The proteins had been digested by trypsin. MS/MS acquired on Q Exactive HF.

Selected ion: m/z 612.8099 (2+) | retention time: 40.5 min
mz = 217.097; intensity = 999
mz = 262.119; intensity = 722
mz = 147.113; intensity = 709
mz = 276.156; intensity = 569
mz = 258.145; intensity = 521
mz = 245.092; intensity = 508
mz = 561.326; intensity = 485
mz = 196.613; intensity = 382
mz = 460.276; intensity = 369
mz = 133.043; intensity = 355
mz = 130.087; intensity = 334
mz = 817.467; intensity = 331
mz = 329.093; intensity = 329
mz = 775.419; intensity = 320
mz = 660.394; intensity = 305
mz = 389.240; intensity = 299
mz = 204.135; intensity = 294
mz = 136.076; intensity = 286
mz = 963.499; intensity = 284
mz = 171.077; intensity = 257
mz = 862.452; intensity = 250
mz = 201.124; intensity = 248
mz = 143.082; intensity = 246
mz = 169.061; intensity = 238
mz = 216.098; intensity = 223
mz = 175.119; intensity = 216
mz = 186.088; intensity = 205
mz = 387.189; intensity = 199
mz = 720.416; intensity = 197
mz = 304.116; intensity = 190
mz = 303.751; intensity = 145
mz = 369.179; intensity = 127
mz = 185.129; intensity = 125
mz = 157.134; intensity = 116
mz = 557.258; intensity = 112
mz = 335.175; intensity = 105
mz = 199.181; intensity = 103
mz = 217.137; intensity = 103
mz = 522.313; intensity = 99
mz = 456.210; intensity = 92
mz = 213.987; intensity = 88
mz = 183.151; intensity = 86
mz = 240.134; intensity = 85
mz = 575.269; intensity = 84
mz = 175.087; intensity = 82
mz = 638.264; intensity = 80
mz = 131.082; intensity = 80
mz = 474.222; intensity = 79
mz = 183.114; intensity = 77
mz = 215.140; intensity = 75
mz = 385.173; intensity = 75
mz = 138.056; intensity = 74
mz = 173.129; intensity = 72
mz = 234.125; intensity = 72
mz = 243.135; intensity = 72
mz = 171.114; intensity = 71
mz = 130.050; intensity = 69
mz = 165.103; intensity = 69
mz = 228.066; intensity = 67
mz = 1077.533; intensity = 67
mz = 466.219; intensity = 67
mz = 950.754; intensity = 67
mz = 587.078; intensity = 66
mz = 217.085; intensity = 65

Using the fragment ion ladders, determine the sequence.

For the precursor at m/z 612.8099 in charge state 2+, the neutral mass is 1223.605 Da.

y ladder, starting at 19.018 for water plus a proton, read from the C-terminus:
y1 147.113: +128.095 = K
y2 276.156: +129.043 = E
y3 389.240: +113.084 = L/I
y4 460.276: +71.036 = A
y5 561.326: +101.050 = T
y6 660.394: +99.068 = V
y7 775.419: +115.025 = D
y8 862.452: +87.033 = S
y9 963.499: +101.047 = T
y10 1077.533: +114.034 = N
What is left from the last y ion to MH+: 147.08 = F

Peptide: FNTSDVTAIEK | calculated mass: 1223.603 Da. Telling L from I takes more than these masses.

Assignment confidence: 99%
Ion assignments: 262.119 is b2, 147.113 is y1, 276.156 is y2, 258.145 is y2-H2O, 245.092 is b2-NH3, 561.326 is y5, 460.276 is y4, 130.087 is y1-NH3, 775.419 is y7, 660.394 is y6, 389.240 is y3, 963.499 is y9, 862.452 is y8, 201.124 is int(VT), 216.098 is int(NT), 387.189 is int(DVTA), 304.116 is int(TSD), 185.129 is int(AI), 157.134 is int(AI-CO), 335.175 is a3, 183.114 is int(VT-H2O), 215.140 is int(IE-CO), 173.129 is int(VT-CO), 234.125 is a2, 243.135 is int(IE), 1077.533 is y10